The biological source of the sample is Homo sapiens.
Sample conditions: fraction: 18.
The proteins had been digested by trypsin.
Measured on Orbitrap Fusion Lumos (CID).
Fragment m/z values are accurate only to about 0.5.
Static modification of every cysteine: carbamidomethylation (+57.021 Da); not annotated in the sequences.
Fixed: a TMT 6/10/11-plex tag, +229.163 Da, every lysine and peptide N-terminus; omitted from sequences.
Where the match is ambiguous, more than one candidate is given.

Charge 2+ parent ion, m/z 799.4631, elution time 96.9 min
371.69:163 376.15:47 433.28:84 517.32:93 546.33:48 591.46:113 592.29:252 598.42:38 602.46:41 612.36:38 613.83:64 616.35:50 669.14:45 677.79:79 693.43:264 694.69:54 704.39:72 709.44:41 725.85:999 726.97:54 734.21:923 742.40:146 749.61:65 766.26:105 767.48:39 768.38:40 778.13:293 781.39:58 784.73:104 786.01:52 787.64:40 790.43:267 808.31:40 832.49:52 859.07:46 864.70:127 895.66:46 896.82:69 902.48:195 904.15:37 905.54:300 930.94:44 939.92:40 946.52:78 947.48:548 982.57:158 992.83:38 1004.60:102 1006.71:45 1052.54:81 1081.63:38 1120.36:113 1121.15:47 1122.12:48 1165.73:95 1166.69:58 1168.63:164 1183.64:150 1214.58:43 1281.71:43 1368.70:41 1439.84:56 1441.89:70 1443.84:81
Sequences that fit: {"SLSVSSDFLGK": "99%"}
Mods: only the fixed ones
Molecular formula: C66[13C]8H122N14[15N]2O22
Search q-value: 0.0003
Source protein: Girdin (CCDC88A, Q3V6T2)
Protein positions: 1713-1723
Protein's organism: Homo sapiens
Measured neutral mass: 1596.912 Da
Residues the ladder does not order: S5-D7
Peak annotations: 376.15 y1, 433.28 y2, 517.32 b3, 546.33 y3, 598.42 b4-H2O, 616.35 b4, 693.43 y4, 905.54 b7, 982.57 y7, 1052.54 b8, 1081.63 y8, 1165.73 b9, 1166.69 b9 M+1, 1168.63 y9, 1281.71 y10